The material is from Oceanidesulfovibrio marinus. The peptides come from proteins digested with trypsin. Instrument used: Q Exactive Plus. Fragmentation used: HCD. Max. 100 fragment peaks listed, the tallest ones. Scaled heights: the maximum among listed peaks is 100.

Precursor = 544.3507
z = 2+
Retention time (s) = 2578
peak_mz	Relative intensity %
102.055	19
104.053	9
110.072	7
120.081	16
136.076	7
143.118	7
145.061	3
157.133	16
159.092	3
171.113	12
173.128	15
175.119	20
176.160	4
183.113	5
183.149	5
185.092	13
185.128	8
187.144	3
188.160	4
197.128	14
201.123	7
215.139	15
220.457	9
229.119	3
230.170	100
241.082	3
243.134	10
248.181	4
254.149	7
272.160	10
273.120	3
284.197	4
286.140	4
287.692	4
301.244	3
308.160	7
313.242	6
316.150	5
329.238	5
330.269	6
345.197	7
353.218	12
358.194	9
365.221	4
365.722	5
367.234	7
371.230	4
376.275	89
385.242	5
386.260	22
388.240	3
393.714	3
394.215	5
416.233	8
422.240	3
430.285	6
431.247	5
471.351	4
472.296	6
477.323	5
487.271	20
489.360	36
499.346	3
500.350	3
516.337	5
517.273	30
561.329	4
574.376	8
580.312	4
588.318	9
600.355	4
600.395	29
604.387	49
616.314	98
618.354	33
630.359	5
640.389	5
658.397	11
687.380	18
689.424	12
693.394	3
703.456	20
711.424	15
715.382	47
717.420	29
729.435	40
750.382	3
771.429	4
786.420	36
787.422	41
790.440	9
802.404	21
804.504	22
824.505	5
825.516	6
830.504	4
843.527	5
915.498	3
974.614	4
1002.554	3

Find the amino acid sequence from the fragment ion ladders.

The 2+ precursor ion, m/z 544.3507, has neutral mass 1086.687 Da.

y series | from C-terminus | start H2O + H+ (19.018):
y1 376.275: +357.257 = K(+229.16)
y2 489.360: +113.085 = L/I
y3 604.387: +115.027 = D
y4 703.456: +99.069 = V
y5 804.504: +101.048 = T
y7 974.614: +170.110 = a gap that could be A + V, or G + L/I
What is left from the last y ion to MH+: 113.08 = L/I

b ladder as read from the N-terminus, with a proton (1.007) as the base:
b2 171.113: +170.106 = a gap that could be A + V, or G + L/I
b3 284.197: +113.084 = L/I
b4 385.242: +101.045 = T

Between the cleavages of b 171.113 and y 974.614, by the precursor mass: 57.03 = G

So the match is IGITVDLK(+229.16), and its mass works out to 1086.685 Da. These steps cannot tell L from I.

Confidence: near certain
Assigned peaks: y1+ (376.275), y2+ (489.360), y3+ (604.387), y4+ (703.456), y5+ (804.504), y7+ (974.614), b2+ (171.113), b3+ (284.197), b4+ (385.242), y2-H2O+ (471.351), b4-H2O+ (367.234), a2+ (143.118), intact tag (230.170)